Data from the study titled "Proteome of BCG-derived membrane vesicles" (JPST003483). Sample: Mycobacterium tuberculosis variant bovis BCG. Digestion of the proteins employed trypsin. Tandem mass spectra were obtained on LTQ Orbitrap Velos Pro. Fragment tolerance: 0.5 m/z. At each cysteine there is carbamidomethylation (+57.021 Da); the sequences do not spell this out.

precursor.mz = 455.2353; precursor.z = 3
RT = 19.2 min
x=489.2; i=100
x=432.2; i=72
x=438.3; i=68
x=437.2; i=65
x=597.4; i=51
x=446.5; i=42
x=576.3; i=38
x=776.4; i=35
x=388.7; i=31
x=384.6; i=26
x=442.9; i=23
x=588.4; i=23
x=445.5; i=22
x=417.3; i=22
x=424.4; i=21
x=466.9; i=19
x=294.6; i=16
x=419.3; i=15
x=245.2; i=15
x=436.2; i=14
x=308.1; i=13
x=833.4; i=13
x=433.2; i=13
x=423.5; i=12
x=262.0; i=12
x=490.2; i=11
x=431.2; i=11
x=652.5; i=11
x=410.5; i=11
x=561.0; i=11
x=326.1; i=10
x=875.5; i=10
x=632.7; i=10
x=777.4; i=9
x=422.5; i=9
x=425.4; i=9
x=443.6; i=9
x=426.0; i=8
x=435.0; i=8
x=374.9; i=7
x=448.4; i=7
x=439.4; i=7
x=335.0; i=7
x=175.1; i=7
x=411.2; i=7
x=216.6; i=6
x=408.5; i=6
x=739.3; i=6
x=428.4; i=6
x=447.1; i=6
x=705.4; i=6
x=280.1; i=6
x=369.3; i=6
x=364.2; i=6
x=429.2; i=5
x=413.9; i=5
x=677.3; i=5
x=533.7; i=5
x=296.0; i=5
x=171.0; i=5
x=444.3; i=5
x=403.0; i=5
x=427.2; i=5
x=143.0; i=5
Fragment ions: 175.1 y1 +R | 335.0 y2 +C | 432.2 y3 +P | 216.6 y3++ | 489.2 y4 +G | 245.2 y4++ | 294.6 y5++ +V | 597.4 y12++ | 632.7 y13++ +A | 422.5 y13+++ | 171.0 b2 +VA | 436.2 b5 +GAH | 705.4 b8 +TPA | 776.4 b9 +A | 388.7 b9++ | 875.5 b10 +V | 438.3 b10++ | 466.9 b11++ +G | 143.0 a2 | 588.4 y5 or y12-H2O++ | 433.2 y3 isotope | 490.2 y4 isotope | 777.4 b9 isotope
First choice: VAGAHTPAAVGPCR - 0.99
Modified residues: only the fixed ones
Chemical formula: C57H94N20O17S
Bonds covered: 9 of 13
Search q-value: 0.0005
Neutral mass: 1362.684 Da
Order not fixed by the main ion series: G3-H5, T6-A8